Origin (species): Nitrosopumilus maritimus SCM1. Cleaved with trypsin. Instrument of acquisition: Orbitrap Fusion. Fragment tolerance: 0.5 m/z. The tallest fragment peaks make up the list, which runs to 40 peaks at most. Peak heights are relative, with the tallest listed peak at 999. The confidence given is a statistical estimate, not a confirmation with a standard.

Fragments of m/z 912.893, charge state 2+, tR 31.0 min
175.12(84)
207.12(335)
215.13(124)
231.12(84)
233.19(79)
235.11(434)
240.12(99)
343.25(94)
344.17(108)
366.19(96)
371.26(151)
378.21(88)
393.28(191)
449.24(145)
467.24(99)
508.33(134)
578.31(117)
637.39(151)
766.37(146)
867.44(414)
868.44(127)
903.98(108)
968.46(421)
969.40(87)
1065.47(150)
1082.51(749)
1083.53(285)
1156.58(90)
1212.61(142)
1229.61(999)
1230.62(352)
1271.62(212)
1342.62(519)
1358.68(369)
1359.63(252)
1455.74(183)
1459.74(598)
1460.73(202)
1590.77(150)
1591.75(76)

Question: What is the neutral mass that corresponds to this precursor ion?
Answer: 1823.771 Da, from (m/z − 1.00728) × 2.

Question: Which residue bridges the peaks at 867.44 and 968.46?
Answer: It works out to 101.02, which fits threonine (T) (residue mass 101.05).

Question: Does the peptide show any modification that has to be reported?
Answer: None.

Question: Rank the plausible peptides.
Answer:
1) AYMTEFNTTEEDFAR (0.99)

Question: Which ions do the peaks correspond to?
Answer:
* 175.12 = y1
* 393.28 = y3
* 508.33 = y4
* 637.39 = y5
* 766.37 = y6
* 867.44 = y7
* 968.46 = y8
* 1082.51 = y9
* 1229.61 = y10
* 1358.68 = y11
* 1459.74 = y12
* 1590.77 = y13
* 235.11 = b2
* 366.19 = b3
* 467.24 = b4
* 1065.47 = y9-NH3
* 1212.61 = y10-NH3
* 449.24 = b4-H2O
* 578.31 = b5-H2O
* 207.12 = a2
* 903.98 = parent-H2O++
* 868.44 = y7 isotope
* 969.40 = y8 isotope
* 1083.53 = y9 isotope
* 1230.62 = y10 isotope
* 1359.63 = y11 isotope
* 1460.73 = y12 isotope
* 1591.75 = y13 isotope